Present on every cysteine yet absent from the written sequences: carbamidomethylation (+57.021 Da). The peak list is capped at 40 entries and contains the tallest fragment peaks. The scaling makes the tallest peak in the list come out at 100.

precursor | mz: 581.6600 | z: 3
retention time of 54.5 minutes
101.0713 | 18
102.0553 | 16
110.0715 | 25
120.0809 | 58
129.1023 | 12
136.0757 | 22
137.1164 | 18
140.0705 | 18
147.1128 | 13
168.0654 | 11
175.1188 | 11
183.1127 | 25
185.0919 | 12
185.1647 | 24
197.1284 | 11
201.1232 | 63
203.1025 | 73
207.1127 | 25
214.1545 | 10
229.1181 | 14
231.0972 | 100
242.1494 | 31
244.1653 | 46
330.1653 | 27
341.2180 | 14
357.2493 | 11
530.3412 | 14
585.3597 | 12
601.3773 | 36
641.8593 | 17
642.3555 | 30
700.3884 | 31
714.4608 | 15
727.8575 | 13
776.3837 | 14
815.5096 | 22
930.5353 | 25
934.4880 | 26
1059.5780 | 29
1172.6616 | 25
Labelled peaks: y1 +K = 147.1128, y4 +QVR = 530.3412, y5 +A = 601.3773, y6 +L = 714.4608, y7 +T = 815.5096, y8 +D = 930.5353, y9 +E = 1059.5780, y10 +L = 1172.6616, b2 +TE = 231.0972, b3 +V = 330.1653, y1-H2O = 129.1023, y11-H2O 2+ = 641.8593, y11-NH3 2+ = 642.3555, a2 = 203.1025, internal EV-CO = 201.1232, internal IQ-CO = 214.1545, internal EV = 229.1181, internal IQ = 242.1494, internal VIQ = 341.2180, imm(Q) = 101.0713, imm(E) = 102.0553
Ranked matches:
* TEVIQLEDTLAQVRK (0.99)
Modifications: none | Calculated mass: 1741.9574 Da | Precursor mass error: +0.4 ppm | Matched intensity: 59% | Backbone bonds with an ion: 10 of 14 | Observed mass: 1741.958 Da

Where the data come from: Source organism: Homo sapiens. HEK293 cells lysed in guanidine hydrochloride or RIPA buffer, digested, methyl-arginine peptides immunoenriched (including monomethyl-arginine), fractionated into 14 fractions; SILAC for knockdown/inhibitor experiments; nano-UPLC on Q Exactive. Sample conditions: strain: HEK293; material: cells; extract: total proteome; method: SILAC labelling; fraction: 02. The protease here was trypsin. Peptide fragmentation: HCD.